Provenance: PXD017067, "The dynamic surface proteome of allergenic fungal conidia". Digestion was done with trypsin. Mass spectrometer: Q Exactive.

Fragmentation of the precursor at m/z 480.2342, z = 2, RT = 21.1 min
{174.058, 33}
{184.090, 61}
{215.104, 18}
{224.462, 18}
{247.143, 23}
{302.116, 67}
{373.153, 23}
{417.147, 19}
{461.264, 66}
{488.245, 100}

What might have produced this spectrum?
* [Acetyl]-MQAVPESR [0.98]

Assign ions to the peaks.
174.058 is b1, 302.116 is b2, 373.153 is b3, 488.245 is y4

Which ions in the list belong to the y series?
y4.

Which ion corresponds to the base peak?
m/z 488.245: y4, the last 4 residues (PESR), charge 1+.

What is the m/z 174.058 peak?
The peak at m/z 174.058 is b1: the first residue (M), charge 1+.

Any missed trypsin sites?
No missed cleavages.